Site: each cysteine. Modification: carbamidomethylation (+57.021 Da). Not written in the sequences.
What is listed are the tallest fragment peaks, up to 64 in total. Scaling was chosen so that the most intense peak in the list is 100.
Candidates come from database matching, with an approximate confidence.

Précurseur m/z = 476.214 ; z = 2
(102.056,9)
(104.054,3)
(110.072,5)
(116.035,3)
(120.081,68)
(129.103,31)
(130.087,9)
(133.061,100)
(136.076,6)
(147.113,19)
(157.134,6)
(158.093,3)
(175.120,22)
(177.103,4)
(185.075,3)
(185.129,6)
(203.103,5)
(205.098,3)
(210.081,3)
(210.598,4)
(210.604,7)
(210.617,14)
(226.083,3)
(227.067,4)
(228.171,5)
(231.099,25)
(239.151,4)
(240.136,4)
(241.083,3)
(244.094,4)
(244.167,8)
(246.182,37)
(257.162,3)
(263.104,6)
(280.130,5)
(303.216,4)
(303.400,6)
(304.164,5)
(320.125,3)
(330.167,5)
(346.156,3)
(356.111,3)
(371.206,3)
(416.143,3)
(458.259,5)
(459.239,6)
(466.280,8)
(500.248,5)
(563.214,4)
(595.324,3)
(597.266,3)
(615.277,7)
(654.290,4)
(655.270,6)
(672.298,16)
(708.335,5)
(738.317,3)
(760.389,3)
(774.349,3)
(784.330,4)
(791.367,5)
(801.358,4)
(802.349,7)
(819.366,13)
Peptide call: KQNEDGFN
Probability: 0.99
Modifications: none; Theoretical neutral mass: 950.4094 Da; Share of listed intensity explained: 49%; Backbone bonds with an ion: 6 of 7; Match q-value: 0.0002; Source protein: Small ribosomal subunit protein uS15m (bonsai, Q8WTC1); Residues: 273-280; Neutral mass: 950.413 Da
Fragment ions: 102.056 -> Imm-E, 116.035 -> y1-17, 120.081 -> Imm-F, 133.061 -> y1, 177.103 -> internal-GF-28, 205.098 -> internal-GF, 226.083 -> internal-NE-18, 239.151 -> b2-18, 240.136 -> b2-17, 244.094 -> internal-NE, 257.162 -> b2, 263.104 -> y2-17, 280.130 -> y2, 320.125 -> y3-17, 371.206 -> b3, 416.143 -> internal-NEDG, 500.248 -> b4, 563.214 -> y5-18, 597.266 -> b5-18, 615.277 -> b5, 654.290 -> b6-18, 655.270 -> b6-17, 672.298 -> b6, 791.367 -> a7, 801.358 -> b7-18, 819.366 -> b7

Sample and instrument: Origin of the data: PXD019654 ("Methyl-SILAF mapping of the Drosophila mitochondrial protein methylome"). Origin (species): Drosophila melanogaster. The proteins underwent trypsin digestion. The experiment used HCD for fragmentation.